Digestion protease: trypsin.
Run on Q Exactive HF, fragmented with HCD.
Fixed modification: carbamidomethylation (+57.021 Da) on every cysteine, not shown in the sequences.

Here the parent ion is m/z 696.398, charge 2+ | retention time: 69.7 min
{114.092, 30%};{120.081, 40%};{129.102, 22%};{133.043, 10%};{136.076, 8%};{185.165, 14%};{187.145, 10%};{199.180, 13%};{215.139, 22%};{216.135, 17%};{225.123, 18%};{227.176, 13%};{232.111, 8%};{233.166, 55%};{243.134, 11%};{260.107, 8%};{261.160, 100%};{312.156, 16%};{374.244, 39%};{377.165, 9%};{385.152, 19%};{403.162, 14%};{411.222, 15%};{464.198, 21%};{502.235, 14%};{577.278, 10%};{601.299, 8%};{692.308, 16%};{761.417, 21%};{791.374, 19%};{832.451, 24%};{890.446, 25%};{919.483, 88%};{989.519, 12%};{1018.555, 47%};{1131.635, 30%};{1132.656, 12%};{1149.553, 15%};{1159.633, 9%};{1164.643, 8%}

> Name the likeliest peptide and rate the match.
1. FLLVSAGDRVTIT, probability 99%

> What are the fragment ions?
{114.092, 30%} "unknown";{120.081, 40%} "imm F";{129.102, 22%} "unknown";{133.043, 10%} "unknown";{136.076, 8%} "unknown";{185.165, 14%} "unknown";{187.145, 10%} "unknown";{199.180, 13%} "internal LL-CO";{215.139, 22%} "y2-H2O";{216.135, 17%} "unknown";{225.123, 18%} "unknown";{227.176, 13%} "internal LL";{232.111, 8%} "unknown";{233.166, 55%} "a2";{243.134, 11%} "unknown";{260.107, 8%} "unknown";{261.160, 100%} "b2";{312.156, 16%} "unknown";{374.244, 39%} "b3";{377.165, 9%} "unknown";{385.152, 19%} "unknown";{403.162, 14%} "unknown";{411.222, 15%} "unknown";{464.198, 21%} "unknown";{502.235, 14%} "unknown";{577.278, 10%} "unknown";{601.299, 8%} "unknown";{692.308, 16%} "unknown";{761.417, 21%} "y7";{791.374, 19%} "unknown";{832.451, 24%} "y8";{890.446, 25%} "unknown";{919.483, 88%} "y9";{989.519, 12%} "unknown";{1018.555, 47%} "y10";{1131.635, 30%} "y11";{1132.656, 12%} "unknown";{1149.553, 15%} "unknown";{1159.633, 9%} "unknown";{1164.643, 8%} "unknown"

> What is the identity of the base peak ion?
Peak m/z 261.160 -> b2: the first 2 residues (FL), charge 1+.

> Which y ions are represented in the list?
y7, y8, y9, y10 and y11.

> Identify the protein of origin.
Immunoglobulin kappa variable 6-32 (Igkv6-32, A0A140T8N9), residues 30 to 42; it is shared, with other genes numbering 1.